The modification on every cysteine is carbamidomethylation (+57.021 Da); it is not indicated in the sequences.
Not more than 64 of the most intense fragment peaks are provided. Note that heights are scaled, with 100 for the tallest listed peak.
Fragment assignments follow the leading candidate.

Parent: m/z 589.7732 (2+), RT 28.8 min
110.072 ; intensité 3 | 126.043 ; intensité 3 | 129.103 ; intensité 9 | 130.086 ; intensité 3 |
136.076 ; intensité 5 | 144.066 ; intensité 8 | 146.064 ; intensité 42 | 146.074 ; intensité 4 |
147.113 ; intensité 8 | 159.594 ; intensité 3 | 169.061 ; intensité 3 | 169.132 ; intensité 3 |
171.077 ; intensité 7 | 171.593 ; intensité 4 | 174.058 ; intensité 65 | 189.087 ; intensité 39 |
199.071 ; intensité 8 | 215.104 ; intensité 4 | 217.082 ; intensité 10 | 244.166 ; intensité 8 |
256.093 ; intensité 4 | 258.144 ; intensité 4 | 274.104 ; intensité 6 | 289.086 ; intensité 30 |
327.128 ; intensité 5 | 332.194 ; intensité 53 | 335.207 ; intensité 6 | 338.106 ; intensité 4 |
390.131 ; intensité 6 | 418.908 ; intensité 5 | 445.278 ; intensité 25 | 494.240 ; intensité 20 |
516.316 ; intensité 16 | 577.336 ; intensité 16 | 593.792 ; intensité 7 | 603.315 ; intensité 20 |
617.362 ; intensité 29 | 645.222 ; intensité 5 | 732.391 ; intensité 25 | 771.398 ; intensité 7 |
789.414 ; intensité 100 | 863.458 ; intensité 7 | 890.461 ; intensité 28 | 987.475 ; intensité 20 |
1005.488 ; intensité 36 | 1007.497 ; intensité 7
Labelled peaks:
mz,ion
147.11,y1
332.19,y3
445.28,y4
516.32,y5
617.36,y6
732.39,y7
789.41,y8
890.46,y9
1005.49,y10
174.06,b1
289.09,b2
390.13,b3
129.10,y1-H2O
130.09,y1-NH3
258.14,y2-NH3
771.40,y8-H2O
987.48,y10-H2O
494.24,y10-H2O^2
645.22,b6-H2O
146.06,a1
189.09,int(DT-CO)
199.07,int(DT-H2O)
217.08,int(DT)
256.09,int(DTG-H2O)
274.10,int(DTG)
Best match: [+42.0106]-MDTGDTALGQK
Reliability: secure
Chemical formula: C47H79N13O20S
Monoisotopic mass: 1177.5285 Da
Precursor error: +2.8 ppm
Matched intensity: 82%
Cleavages seen: 9 of 10
Protein: Transcription factor HIVEP2 (HIVEP2, P31629)
Protein's organism: Homo sapiens

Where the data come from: The sample was prepared from Homo sapiens. The digest was prepared with trypsin. Acquired with HCD fragmentation.